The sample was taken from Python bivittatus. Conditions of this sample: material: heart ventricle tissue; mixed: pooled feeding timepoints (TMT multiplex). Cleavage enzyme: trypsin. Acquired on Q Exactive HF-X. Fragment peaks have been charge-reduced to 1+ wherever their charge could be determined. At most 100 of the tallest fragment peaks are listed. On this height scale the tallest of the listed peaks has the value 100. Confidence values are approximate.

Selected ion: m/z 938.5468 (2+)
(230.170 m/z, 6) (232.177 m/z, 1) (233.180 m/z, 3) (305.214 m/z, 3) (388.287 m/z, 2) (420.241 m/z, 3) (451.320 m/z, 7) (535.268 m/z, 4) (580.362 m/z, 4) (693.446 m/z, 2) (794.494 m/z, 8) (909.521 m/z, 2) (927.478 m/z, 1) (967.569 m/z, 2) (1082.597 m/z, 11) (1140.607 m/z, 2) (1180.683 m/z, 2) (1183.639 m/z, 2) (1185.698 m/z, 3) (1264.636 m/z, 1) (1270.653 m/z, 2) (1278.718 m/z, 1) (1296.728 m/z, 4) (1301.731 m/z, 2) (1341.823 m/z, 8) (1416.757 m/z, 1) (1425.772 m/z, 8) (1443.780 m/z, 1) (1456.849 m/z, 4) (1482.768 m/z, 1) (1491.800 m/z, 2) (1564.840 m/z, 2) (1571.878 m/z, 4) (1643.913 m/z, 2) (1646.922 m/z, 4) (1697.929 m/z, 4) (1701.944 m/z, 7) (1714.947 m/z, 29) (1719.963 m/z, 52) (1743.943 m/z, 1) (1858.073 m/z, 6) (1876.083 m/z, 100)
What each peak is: 1876.083 (precursor), 1082.597 (b4), 1341.823 (y6), 1425.772 (b7), 794.494 (y4), 451.320 (y1), 535.268 (b2), 1456.849 (y7), 580.362 (y2), 1296.728 (b6), 305.214 (cleaved tag), 420.241 (b1), 1183.639 (b5), 909.521 (y5), 967.569 (b3), 693.446 (y3), 1278.718 (b6-H2O)
Sequences that fit:
1) (tmtpro)-DDK(tmtpro)DTIEK(tmtpro) [0.99]
Molecular formula: C63[13C]21H141N13[15N]6O27 | Calculated monoisotopic mass: 1875.0771 Da | Precursor error: +1.0 ppm | Measured neutral mass: 1875.079 Da | Stretches of unproven order: none